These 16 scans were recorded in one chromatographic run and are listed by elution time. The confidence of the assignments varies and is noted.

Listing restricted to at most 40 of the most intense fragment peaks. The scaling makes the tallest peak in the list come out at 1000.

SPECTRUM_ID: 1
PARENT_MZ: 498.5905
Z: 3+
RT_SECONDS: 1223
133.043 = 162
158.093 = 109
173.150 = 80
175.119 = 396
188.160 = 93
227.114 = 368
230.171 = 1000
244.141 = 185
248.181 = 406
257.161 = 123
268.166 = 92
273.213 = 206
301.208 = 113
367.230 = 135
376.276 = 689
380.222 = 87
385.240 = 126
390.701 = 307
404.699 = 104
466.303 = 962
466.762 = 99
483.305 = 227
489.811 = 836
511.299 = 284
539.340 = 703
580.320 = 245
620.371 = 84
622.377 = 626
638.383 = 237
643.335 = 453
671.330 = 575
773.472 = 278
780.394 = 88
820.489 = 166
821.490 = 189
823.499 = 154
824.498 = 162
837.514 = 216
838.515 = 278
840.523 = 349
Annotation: {"376.276": "y1 +K[+229.1629]", "539.340": "y2 +Y", "244.141": "b2 +SR", "511.299": "b5 +PGL", "671.330": "b6 +C[+57.0215]", "404.699": "b7(2+) +H", "622.377": "y3-CH4SO", "227.114": "b2-NH3", "483.305": "a5", "643.335": "a6", "268.166": "int PGL", "133.043": "imm C(cam)", "230.171": "tag ion"}
Rank 1: SRPGLC[+57.0215]HM[+15.9949]YK[+229.1629] (0.99)
Chemical formula: C61[13C]4H105N18[15N]O17S2
Bond coverage: 6 of 9
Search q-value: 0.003
From protein: Isoform 4 of Myelin basic protein (Mbp, P04370-4)
Neutral mass: 1492.750 Da
Residues whose order the peaks leave open: S1-R2, P3-L5

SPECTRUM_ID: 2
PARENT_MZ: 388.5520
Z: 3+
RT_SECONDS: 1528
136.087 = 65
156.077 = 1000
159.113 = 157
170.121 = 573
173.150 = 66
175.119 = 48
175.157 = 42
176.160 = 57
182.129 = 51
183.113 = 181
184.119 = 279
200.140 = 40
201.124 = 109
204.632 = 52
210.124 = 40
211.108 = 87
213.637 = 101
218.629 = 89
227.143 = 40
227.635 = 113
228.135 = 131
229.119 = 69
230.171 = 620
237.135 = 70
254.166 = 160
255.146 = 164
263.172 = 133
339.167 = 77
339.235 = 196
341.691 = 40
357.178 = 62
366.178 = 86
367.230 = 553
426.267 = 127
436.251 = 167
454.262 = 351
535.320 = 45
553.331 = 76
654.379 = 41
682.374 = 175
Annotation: {"156.077": "y1 +H", "255.146": "y2 +V", "367.230": "b1 +[+229.1629]-H", "184.119": "b1(2+)", "454.262": "b2 +S", "227.635": "b2(2+)", "553.331": "b3 +V", "682.374": "b4 +E", "341.691": "b4(2+)", "237.135": "y2-H2O", "366.178": "y3-NH3", "436.251": "b2-H2O", "218.629": "b2-H2O(2+)", "535.320": "b3-H2O", "339.235": "a1", "426.267": "a2", "654.379": "a4", "200.140": "int VQ-CO", "201.124": "int VE-CO", "211.108": "int VE-H2O", "228.135": "int VQ", "229.119": "int VE", "339.167": "int EVQ-H2O", "357.178": "int EVQ", "230.171": "tag ion"}
Rank 1: [+229.1629]-HSVEVQVH (0.99)
Chemical formula: C48[13C]4H83N14[15N]O15
Bond coverage: 6 of 7
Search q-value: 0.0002
From protein: Cytosolic acyl coenzyme A thioester hydrolase (Acot7, Q91V12)
Neutral mass: 1162.634 Da
Peptide ends: one end was not made by the enzyme
Residues whose order the peaks leave open: V5-Q6

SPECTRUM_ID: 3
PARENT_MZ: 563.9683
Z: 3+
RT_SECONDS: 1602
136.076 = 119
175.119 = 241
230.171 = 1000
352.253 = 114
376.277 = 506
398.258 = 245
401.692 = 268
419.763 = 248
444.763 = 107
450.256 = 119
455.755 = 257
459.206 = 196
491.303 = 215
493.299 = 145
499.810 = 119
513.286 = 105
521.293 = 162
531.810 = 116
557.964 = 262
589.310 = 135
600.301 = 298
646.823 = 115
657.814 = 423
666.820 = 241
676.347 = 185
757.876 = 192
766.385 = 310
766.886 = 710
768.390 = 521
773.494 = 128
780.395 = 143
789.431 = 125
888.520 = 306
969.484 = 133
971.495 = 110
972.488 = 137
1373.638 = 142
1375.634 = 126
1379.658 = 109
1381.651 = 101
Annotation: {"376.277": "y1 +K[+229.1629]", "491.303": "y2 +D", "780.395": "y5 +SSD", "459.206": "y6(2+) +D[+21.9819]", "773.494": "b3 +[+229.1629]-K[+229.1629]GE", "455.755": "b4(2+) +D[+21.9819]", "600.301": "b7(2+) +SSD", "657.814": "b8(2+) +D", "589.310": "y3-NH3", "557.964": "parent-H2O(3+)", "230.171": "tag ion"}
Rank 1: [+229.1629]-K[+229.1629]GEDSSDDK[+229.1629] and a sodium ion in place of a proton (+21.982 Da), position not fixed by the fragments (0.90)
From protein: Neurofilament medium polypeptide (Nefm, P08553)
Neutral mass: 1688.883 Da

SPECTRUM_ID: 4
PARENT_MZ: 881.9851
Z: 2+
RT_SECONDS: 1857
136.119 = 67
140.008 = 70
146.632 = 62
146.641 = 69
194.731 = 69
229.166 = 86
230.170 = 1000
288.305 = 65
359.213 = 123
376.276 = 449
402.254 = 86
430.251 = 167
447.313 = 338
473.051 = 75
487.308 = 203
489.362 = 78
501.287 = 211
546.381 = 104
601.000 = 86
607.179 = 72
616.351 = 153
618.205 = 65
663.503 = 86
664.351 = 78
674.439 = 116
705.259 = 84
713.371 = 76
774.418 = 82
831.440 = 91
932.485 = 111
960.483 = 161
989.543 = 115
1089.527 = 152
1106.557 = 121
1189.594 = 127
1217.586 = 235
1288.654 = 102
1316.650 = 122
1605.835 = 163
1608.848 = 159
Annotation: {"376.276": "y1 +K[+229.1629]", "447.313": "y2 +A", "546.381": "y3 +V", "674.439": "y4 +Q", "989.543": "y7 +GEE", "487.308": "b2 +K[+229.1629]E", "616.351": "b3 +E", "774.418": "b5 +SA", "831.440": "b6 +G", "960.483": "b7 +E", "1089.527": "b8 +E", "1217.586": "b9 +Q", "1316.650": "b10 +V", "932.485": "a7", "1189.594": "a9", "1288.654": "a10", "230.170": "tag ion"}
Rank 1: K[+229.1629]EESAGEEQVAK[+229.1629] (0.95)
Chemical formula: C69[13C]8H129N17[15N]2O27
Bond coverage: 9 of 11
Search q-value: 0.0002
From protein: Neurofilament light polypeptide (Nefl, P08551)
Neutral mass: 1761.956 Da
Residues whose order the peaks leave open: K1-E2, S4-A5

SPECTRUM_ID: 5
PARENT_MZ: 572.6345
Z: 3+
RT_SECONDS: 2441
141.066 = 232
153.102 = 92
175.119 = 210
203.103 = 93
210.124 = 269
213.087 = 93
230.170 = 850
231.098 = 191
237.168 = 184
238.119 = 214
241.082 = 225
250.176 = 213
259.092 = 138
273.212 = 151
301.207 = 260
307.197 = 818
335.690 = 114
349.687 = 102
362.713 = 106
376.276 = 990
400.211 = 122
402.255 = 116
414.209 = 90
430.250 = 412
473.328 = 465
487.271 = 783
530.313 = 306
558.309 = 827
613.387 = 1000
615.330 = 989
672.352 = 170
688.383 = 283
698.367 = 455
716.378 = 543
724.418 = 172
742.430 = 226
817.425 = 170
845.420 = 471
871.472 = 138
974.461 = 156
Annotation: {"376.276": "y1 +K[+229.1629]", "473.328": "y2 +P", "237.168": "y2(2+)", "613.387": "y4 +GT[-18.0106]", "307.197": "y4(2+)", "742.430": "y5 +E", "871.472": "y6 +E", "301.207": "b1 +[+229.1629]-A", "430.250": "b2 +E", "487.271": "b3 +G", "558.309": "b4 +A", "615.330": "b5 +G", "716.378": "b6 +T", "845.420": "b7 +E", "974.461": "b8 +E", "724.418": "y5-H2O", "362.713": "y5-H2O(2+)", "698.367": "b6-H2O", "273.212": "a1", "402.255": "a2", "530.313": "a4", "688.383": "a6", "817.425": "a7", "141.066": "int GT[-18.0106]", "203.103": "int TE-CO", "213.087": "int TE-H2O", "231.098": "int TE", "238.119": "int GT[-18.0106]P", "241.082": "int EE-H2O", "259.092": "int EE", "230.170": "tag ion"}
Rank 1: [+229.1629]-AEGAGTEEEGT[-18.0106]PK[+229.1629] (0.85)
Chemical formula: C67[13C]8H120N16[15N]2O27
Bond coverage: 11 of 12
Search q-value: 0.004
From protein: Brain acid soluble protein 1 (Basp1, Q91XV3)
Neutral mass: 1714.882 Da
Residues whose order the peaks leave open: G10-T11

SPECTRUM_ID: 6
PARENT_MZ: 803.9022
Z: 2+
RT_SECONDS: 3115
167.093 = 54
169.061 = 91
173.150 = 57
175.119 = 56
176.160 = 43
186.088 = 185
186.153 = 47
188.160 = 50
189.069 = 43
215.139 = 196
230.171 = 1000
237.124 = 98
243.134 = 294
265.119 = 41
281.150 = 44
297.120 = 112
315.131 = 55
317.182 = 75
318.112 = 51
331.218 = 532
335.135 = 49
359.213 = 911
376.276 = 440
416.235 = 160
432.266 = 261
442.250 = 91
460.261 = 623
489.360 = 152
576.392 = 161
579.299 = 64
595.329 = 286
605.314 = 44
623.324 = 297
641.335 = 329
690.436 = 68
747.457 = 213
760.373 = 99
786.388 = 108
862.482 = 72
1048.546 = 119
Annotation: {"376.276": "y1 +K[+229.1629]", "489.360": "y2 +I", "576.392": "y3 +S", "690.436": "y4 +N", "747.457": "y5 +G", "862.482": "y6 +D", "1048.546": "y8 +GE", "243.134": "b2 +LE", "215.139": "a2", "297.120": "int EGQ-H2O", "315.131": "int EGQ", "318.112": "int MGE", "230.171": "tag ion"}
Rank 1: LEGQMGEDGNSIK[+229.1629] (0.99)
Chemical formula: C63[13C]4H112N17[15N]O25S
Bond coverage: 8 of 12
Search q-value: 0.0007
Neutral mass: 1605.790 Da
Residues whose order the peaks leave open: L1-E2, G3-M5, G6-E7

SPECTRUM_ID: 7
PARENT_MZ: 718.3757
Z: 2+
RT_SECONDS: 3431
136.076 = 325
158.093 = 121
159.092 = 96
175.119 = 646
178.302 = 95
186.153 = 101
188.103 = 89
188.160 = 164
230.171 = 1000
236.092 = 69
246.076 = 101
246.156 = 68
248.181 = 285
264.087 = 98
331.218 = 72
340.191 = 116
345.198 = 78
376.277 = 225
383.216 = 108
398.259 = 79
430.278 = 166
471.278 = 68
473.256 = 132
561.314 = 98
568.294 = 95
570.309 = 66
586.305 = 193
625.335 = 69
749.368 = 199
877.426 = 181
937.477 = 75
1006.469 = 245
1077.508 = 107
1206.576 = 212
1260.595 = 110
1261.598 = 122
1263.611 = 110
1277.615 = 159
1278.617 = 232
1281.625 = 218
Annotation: {"175.119": "y1 +R", "246.156": "y2 +A", "430.278": "y4 +AL", "937.477": "y8", "586.305": "b4", "749.368": "b5 +Y", "877.426": "b6 +Q", "1006.469": "b7 +E", "1077.508": "b8 +A", "158.093": "y1-NH3", "568.294": "b4-H2O", "331.218": "a1", "471.278": "a3", "136.076": "imm Y", "230.171": "tag ion"}
Rank 1: [+229.1629]-ES[-18.0106]ASYQEALAR (0.55); or [+229.1629]-E[-18.0106]SASYQEALAR (0.30)
The site of the modification is ambiguous.
From protein: Glial fibrillary acidic protein (Gfap, P03995)
Neutral mass: 1434.737 Da

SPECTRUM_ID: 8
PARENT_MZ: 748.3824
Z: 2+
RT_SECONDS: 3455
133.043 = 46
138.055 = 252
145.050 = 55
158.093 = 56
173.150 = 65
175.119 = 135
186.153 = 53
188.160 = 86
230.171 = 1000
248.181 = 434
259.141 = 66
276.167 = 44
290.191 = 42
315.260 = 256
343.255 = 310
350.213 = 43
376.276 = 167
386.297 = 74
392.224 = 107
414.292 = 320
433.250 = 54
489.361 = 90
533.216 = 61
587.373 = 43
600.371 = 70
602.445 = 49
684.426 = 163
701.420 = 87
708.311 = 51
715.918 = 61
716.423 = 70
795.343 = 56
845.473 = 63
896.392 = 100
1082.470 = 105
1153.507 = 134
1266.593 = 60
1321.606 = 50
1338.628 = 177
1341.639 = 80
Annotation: {"175.119": "y1 +R", "276.167": "y2 +T", "708.311": "y6", "795.343": "y7 +S", "896.392": "y8 +T", "1082.470": "y9 +W", "1153.507": "y10 +A", "343.255": "b1 +[+229.1629]-L", "414.292": "b2 +A", "600.371": "b3 +W", "701.420": "b4 +T", "845.473": "b6 +SG", "158.093": "y1-NH3", "259.141": "y2-NH3", "533.216": "y4-NH3", "315.260": "a1", "386.297": "a2", "133.043": "imm C(cam)", "230.171": "tag ion"}
Rank 1: [+229.1629]-LAWTSGTNC[+57.0215]TR (0.99)
Chemical formula: C60[13C]4H103N18[15N]O20S
Bond coverage: 8 of 10
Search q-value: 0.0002
From protein: Non-selective voltage-gated ion channel VDAC2 (Vdac2, Q60930)
Neutral mass: 1494.750 Da
Peptide ends: one end was not made by the enzyme
Residues whose order the peaks leave open: T7-C9

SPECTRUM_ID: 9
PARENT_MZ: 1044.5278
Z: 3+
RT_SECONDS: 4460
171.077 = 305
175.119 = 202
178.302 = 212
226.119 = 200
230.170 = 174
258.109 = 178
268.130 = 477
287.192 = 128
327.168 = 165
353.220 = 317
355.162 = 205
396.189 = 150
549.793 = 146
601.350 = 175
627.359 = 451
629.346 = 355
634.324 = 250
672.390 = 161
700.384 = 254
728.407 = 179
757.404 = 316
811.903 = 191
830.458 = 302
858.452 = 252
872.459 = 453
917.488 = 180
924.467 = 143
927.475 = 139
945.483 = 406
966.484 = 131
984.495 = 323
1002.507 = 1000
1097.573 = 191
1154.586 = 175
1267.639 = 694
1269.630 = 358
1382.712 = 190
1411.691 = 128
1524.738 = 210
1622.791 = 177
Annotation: {"175.119": "y1 +R", "627.359": "y6", "728.407": "y7 +T", "872.459": "y9 +GS", "1097.573": "y11 +PQ", "1154.586": "y12 +G", "1267.639": "y13 +P[+15.9949]", "634.324": "y13(2+)", "1411.691": "y15 +GS", "1524.738": "y16 +P[+15.9949]", "287.192": "b1 +[+229.1629]-G", "629.346": "b5", "700.384": "b6 +A", "757.404": "b7 +G", "858.452": "b8 +T", "945.483": "b9 +S", "1002.507": "b10 +G", "1269.630": "b13 +PP[+15.9949]G", "1382.712": "b14 +L", "927.475": "b9-H2O", "984.495": "b10-H2O", "601.350": "a5", "672.390": "a6", "830.458": "a8", "917.488": "a9", "171.077": "int P[+15.9949]G", "226.119": "int PQ", "258.109": "int P[+15.9949]GS", "268.130": "int GPP[+15.9949]", "355.162": "int SGPP[+15.9949]", "396.189": "int P[+15.9949]GPQ", "230.170": "tag ion"}
Rank 1: [+229.1629]-GPTGSAGTSGPP[+15.9949]GLAGPP[+15.9949]GSP[+15.9949]GPQGSTGPQGIR (0.65)
Neutral mass: 3130.562 Da

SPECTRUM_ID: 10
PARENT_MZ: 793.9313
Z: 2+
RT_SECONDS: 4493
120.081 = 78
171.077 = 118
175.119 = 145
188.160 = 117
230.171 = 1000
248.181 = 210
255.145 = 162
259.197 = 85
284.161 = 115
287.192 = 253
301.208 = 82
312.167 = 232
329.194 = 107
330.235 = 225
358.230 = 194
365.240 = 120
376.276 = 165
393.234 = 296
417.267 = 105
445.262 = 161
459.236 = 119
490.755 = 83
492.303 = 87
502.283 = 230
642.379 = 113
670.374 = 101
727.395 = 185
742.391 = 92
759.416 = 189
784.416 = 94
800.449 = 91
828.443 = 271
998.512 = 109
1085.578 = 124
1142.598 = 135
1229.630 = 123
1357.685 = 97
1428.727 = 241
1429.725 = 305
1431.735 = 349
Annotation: {"175.119": "y1 +R", "329.194": "y3 +GP", "759.416": "y7", "1085.578": "y11", "1142.598": "y12 +G", "1229.630": "y13 +S", "287.192": "b1 +[+229.1629]-G", "358.230": "b2 +A", "445.262": "b3 +S", "502.283": "b4 +G", "670.374": "b6 +PA", "727.395": "b7 +G", "828.443": "b8 +T", "998.512": "b10 +P[+15.9949]G", "255.145": "y2-NH3", "312.167": "y3-NH3", "459.236": "y4-NH3", "742.391": "y7-NH3", "259.197": "a1", "330.235": "a2", "417.267": "a3", "642.379": "a6", "800.449": "a8", "171.077": "int P[+15.9949]G", "284.161": "int P[+15.9949]GL", "120.081": "imm F", "230.171": "tag ion"}
Rank 1: [+229.1629]-GASGPAGTP[+15.9949]GLFGPR (0.75)
Neutral mass: 1585.848 Da

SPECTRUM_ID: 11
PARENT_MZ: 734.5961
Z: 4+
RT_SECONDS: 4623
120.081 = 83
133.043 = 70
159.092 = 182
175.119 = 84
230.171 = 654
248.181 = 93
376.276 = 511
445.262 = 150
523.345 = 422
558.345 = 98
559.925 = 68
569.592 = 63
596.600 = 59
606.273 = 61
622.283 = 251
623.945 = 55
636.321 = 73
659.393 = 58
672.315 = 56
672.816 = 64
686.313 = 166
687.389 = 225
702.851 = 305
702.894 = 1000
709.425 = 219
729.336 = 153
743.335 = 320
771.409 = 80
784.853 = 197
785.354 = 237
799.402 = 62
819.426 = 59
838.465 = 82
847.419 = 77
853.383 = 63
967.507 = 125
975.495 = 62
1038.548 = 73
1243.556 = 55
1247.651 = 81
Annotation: {"376.276": "y1 +K[+229.1629]", "523.345": "y2 +F", "709.425": "y3 +W", "838.465": "y4 +E", "967.507": "y5 +E", "1038.548": "y6 +A", "445.262": "b2 +[+229.1629]-SQ", "558.345": "b3 +L", "687.389": "b4 +E", "847.419": "b5 +C[+57.0215]", "1243.556": "b8 +H[+57.0215]SD", "622.283": "b8(2+)", "686.313": "b9(2+) +Q", "743.335": "b10(2+) +N", "659.393": "a4", "819.426": "a5", "120.081": "imm F", "133.043": "imm C(cam)", "159.092": "imm W", "230.171": "tag ion"}
Rank 1: [+229.1629]-SQLEC[+57.0215]H[+57.0215]SDQNM[+15.9949]HQAEEWFK[+229.1629] (0.65)
Neutral mass: 2934.355 Da

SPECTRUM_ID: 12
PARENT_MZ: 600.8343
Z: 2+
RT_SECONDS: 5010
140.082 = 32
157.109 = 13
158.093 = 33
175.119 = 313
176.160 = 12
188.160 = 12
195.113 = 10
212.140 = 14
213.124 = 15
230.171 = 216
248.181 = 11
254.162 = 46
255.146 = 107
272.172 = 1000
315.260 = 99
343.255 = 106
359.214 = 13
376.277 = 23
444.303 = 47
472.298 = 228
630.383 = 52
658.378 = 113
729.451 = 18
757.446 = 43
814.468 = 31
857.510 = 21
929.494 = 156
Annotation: {"175.119": "y1 +R", "272.172": "y2 +P", "343.255": "b1 +[+229.1629]-I", "472.298": "b2 +Q[+0.9840]", "658.378": "b3 +W", "757.446": "b4 +V", "814.468": "b5 +G", "929.494": "b6 +D", "157.109": "y1-H2O", "158.093": "y1-NH3", "254.162": "y2-H2O", "255.146": "y2-NH3", "315.260": "a1", "444.303": "a2", "630.383": "a3", "729.451": "a4", "230.171": "tag ion"}
Rank 1: [+229.1629]-IQ[+0.9840]WVGDPR (0.99)
Chemical formula: C52[13C]4H86N13[15N]O15
Bond coverage: 7 of 7
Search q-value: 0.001
From protein: Myelin protein P0 (Mpz, P27573)
Neutral mass: 1199.654 Da
Residues whose order the peaks leave open: none

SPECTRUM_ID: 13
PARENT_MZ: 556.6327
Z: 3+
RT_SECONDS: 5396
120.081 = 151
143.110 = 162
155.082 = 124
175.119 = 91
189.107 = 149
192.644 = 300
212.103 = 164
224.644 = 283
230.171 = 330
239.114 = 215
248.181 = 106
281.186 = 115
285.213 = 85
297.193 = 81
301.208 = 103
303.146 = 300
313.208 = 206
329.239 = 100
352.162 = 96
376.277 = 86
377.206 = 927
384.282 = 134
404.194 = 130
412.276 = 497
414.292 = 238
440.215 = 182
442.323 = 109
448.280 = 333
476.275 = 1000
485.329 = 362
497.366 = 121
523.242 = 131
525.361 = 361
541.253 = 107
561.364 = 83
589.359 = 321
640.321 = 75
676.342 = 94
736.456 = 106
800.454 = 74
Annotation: {"303.146": "y2 +HF", "404.194": "y3 +T", "541.253": "y4 +H", "640.321": "y5 +V", "377.206": "b1 +[+229.1629]-M[+15.9949]", "476.275": "b2 +V", "589.359": "b3 +I", "800.454": "b6 +PGG", "523.242": "y4-H2O", "412.276": "b2-CH4SO", "525.361": "b3-CH4SO", "736.456": "b6-CH4SO", "448.280": "a2", "561.364": "a3", "155.082": "int PG", "212.103": "int PGG", "239.114": "int HT", "352.162": "int DVH", "440.215": "int PGGID", "120.081": "imm F", "230.171": "tag ion"}
Rank 1: [+229.1629]-M[+15.9949]VIPGGIDVHTHF (0.99)
Chemical formula: C73[13C]4H119N18[15N]O20S
Bond coverage: 8 of 12
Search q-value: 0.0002
From protein: Dihydropyrimidinase-related protein 3 (Dpysl3, Q62188)
Neutral mass: 1666.876 Da
Peptide ends: one end was not made by the enzyme
Residues whose order the peaks leave open: P4-G6, I7-D8, H12-F13

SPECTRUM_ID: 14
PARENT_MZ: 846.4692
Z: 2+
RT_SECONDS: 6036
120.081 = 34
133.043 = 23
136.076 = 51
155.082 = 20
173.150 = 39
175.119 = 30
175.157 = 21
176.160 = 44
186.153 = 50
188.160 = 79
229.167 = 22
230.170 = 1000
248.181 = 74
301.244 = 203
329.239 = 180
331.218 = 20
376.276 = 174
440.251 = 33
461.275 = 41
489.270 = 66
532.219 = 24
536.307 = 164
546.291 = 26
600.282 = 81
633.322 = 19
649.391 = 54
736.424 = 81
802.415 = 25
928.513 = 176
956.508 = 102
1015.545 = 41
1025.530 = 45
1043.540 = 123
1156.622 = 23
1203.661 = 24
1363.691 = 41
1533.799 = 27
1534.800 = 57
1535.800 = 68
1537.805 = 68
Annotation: {"376.276": "y1 +K[+229.1629]", "536.307": "y2 +C[+57.0215]", "649.391": "y3 +I", "736.424": "y4 +S", "1203.661": "y9", "1363.691": "y10 +C[+57.0215]", "329.239": "b1 +[+229.1629]-V", "489.270": "b2 +C[+57.0215]", "546.291": "b3 +G", "633.322": "b4 +S", "956.508": "b7 +N[-17.0265]LL", "1043.540": "b8 +S", "1156.622": "b9 +I", "1025.530": "b8-H2O", "301.244": "a1", "461.275": "a2", "928.513": "a7", "1015.545": "a8", "133.043": "imm C(cam)", "230.170": "tag ion"}
Rank 1: [+229.1629]-VC[+57.0215]GSN[-17.0265]LLSIC[+57.0215]K[+229.1629] (0.70)
Neutral mass: 1690.924 Da

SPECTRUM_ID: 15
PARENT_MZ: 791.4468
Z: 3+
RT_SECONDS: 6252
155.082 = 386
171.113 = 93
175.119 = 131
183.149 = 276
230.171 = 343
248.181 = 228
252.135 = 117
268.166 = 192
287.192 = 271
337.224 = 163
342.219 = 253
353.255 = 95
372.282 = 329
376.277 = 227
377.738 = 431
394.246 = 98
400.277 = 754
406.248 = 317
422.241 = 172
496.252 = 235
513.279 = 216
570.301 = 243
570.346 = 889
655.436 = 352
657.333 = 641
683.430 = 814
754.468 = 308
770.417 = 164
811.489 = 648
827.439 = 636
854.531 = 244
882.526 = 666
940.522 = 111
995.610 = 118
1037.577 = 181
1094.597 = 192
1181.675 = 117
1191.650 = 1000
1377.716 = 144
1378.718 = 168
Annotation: {"175.119": "y1 +R", "513.279": "y5", "570.301": "y6 +G", "657.333": "y7 +S", "770.417": "y8 +I", "827.439": "y9 +G", "940.522": "y10 +L", "1037.577": "y11 +P", "1094.597": "y12 +G", "1191.650": "y13 +P", "1377.716": "y15 +GE", "287.192": "b1 +[+229.1629]-G", "400.277": "b2 +L", "570.346": "b4 +P[+15.9949]G", "683.430": "b5 +I", "754.468": "b6 +A", "811.489": "b7 +G", "882.526": "b8 +A", "995.610": "b9 +L", "1181.675": "b11 +GE", "496.252": "y5-NH3", "372.282": "a2", "655.436": "a5", "854.531": "a8", "155.082": "int PG", "171.113": "int GI", "252.135": "int PGP", "268.166": "int GPL", "422.241": "int PGPLG", "230.171": "tag ion", "1378.718": "y15 13C"}
Rank 1: [+229.1629]-GLP[+15.9949]GIAGALGEPGPLGISGPP[+15.9949]GAR (0.70)
Neutral mass: 2371.319 Da

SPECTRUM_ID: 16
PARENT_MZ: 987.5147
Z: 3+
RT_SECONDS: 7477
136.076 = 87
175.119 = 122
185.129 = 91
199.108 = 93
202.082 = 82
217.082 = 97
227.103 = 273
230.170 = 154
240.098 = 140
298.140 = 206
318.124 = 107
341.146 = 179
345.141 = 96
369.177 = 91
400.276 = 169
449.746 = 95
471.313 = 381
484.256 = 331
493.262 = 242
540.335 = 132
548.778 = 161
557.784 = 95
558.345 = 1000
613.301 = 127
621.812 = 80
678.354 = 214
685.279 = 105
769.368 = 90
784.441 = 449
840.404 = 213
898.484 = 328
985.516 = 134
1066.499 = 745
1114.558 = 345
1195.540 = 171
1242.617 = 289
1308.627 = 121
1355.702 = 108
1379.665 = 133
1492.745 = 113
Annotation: {"175.119": "y1 +R", "769.368": "y6", "840.404": "y7 +A", "1066.499": "y9 +PE", "1195.540": "y10 +E", "1308.627": "y11 +L", "1379.665": "y12 +A", "1492.745": "y13 +I", "400.276": "b2 +[+229.1629]-GL", "471.313": "b3 +A", "558.345": "b4 +S", "784.441": "b6 +PE", "898.484": "b7 +N", "985.516": "b8 +S", "1114.558": "b9 +E", "1242.617": "b10 +Q", "1355.702": "b11 +L", "318.124": "y2-NH3", "540.335": "b4-H2O", "185.129": "int LA", "199.108": "int PE-CO", "202.082": "int NS", "217.082": "int SE", "227.103": "int PE", "298.140": "int PEA", "341.146": "int PEN", "345.141": "int SEQ", "369.177": "int PEAA", "685.279": "int PENSEQ", "136.076": "imm Y", "230.170": "tag ion"}
Rank 1: [+229.1629]-GLASPENSEQLIIALEPEAASIYC[+57.0215]R (0.99)
Chemical formula: C126[13C]4H211N32[15N]O43S
Bond coverage: 17 of 24
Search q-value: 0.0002
From protein: Heat shock 70 kDa protein 12A (Hspa12a, Q8K0U4)
Neutral mass: 2959.522 Da
Peptide ends: one end was not made by the enzyme
Residues whose order the peaks leave open: G1-L2, P5-E6, P17-E18, A20-C24

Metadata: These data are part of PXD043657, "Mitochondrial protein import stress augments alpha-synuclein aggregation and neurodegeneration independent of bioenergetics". The sample material stems from Mus musculus. Sample details: material: spinal cord, Triton X-100 insoluble fraction; extract: 0.5% Triton X-100 insoluble fraction. The protease used was trypsin. Mass spectrometer: Orbitrap Fusion Lumos.